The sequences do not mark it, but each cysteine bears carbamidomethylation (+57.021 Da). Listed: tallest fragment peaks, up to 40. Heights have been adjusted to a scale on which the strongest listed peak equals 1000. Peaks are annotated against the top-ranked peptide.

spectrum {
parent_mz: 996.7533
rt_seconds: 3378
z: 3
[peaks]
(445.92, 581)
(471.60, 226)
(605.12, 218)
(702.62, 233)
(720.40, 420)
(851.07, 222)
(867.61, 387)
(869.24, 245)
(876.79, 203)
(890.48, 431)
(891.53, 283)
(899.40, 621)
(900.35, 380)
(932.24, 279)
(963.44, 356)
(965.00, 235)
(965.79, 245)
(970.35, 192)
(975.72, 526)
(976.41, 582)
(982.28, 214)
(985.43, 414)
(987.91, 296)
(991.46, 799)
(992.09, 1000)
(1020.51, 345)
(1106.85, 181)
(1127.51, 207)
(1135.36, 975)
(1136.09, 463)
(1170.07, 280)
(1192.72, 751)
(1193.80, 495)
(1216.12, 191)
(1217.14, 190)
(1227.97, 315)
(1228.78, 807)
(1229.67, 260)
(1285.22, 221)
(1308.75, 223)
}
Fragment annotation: y7 at 890.48; y7^2+ at 445.92; y14^2+ at 899.40; y15^2+ at 963.44; y16^2+ at 992.09; y17^2+ at 1020.51; y19^2+ at 1106.85; y20^2+ at 1135.36; y21^2+ at 1192.72; y22^2+ at 1227.97; b6 at 605.12; b7 at 720.40; b24^2+ at 1308.75; y7 isotope at 891.53
Matches:
1. GTDM[+15.9949]LADGGDGGEFDREDEDPEYKPTR	0.90
Modified residues: oxidation on M4; Chemical formula: C122H182N34O52S; Monoisotopic mass: 2987.2363 Da; Mass error: +0.6 ppm; Share of listed intensity explained: 43%; Bonds covered: 10 of 26; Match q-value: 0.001; Protein's organism: Homo sapiens; Order not shown by the fragments: G1-L5, G9-D10, F14-D20, P21-K24, P25-R27

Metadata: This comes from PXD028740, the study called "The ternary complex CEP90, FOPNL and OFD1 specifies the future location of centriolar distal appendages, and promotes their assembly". Biological source: Homo sapiens. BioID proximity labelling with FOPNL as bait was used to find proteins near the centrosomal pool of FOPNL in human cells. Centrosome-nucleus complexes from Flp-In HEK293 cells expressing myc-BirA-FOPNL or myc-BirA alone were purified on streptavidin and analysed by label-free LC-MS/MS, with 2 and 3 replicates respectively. Experimental condition: strain: HEK293 Flp-In T-REx; material: centrosome-nucleus complexes; extract: streptavidin pull-down (BioID). The protease here was trypsin. MS/MS on Orbitrap Fusion, fragmentation by CID. Fragment masses are of low resolution, good to about 0.5 m/z.